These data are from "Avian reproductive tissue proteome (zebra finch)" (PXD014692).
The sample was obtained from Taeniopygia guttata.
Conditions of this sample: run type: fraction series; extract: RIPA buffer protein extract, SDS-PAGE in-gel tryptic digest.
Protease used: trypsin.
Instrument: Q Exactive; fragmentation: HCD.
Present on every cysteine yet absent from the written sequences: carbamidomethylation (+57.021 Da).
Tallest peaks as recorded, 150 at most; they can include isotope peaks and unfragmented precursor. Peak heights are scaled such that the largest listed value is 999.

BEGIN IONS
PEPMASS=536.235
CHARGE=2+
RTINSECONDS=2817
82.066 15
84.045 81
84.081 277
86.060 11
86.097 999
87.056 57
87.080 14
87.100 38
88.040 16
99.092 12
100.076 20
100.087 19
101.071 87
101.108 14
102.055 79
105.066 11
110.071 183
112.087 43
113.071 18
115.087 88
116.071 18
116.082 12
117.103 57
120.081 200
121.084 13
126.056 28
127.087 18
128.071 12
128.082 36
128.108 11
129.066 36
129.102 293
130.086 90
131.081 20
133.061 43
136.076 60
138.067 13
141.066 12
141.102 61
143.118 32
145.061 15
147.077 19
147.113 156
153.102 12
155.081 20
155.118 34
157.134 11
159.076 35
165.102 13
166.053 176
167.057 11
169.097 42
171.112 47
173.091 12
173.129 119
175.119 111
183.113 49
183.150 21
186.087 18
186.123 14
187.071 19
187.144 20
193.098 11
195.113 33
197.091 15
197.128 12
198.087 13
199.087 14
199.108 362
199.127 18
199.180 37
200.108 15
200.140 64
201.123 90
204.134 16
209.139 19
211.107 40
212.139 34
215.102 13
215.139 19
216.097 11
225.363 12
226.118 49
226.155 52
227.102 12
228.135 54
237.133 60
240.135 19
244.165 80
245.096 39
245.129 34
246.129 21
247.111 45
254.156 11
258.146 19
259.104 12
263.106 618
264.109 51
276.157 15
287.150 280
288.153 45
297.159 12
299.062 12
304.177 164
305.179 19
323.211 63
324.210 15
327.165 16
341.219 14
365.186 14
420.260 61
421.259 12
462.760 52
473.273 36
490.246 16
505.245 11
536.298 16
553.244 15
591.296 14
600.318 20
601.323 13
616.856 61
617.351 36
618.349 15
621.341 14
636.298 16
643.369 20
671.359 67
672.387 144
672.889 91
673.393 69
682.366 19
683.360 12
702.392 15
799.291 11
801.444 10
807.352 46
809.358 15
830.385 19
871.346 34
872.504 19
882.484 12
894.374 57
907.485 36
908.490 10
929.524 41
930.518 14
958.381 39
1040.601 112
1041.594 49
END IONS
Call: ISGNM[Oxidation]GM[Oxidation]AMK, probability 65% or ISGNM[Oxidation]GMAM[Oxidation]K, probability 30%
From protein: Sterol carrier protein 2 (SCP2, H0ZFP9)
Protein's organism: Taeniopygia guttata
Measured neutral mass: 1070.455 Da
Ions assigned (top candidate): 86.097 is imm L/I; 129.102 is y1-H2O; 84.081 is imm K-NH3; 147.113 is y1; 173.129 is a2; 201.123 is b2; 130.086 is y1-NH3; 87.056 is imm N; 894.374 is y9-CH4SO; 183.113 is b2-H2O; 807.352 is y8-CH4SO; 958.381 is y9; 87.100 is imm L/I iso1; 871.346 is y8; 258.146 is b3; 240.135 is b3-H2O; 553.244 is y5; 101.108 is imm K; 259.104 is int(SGN)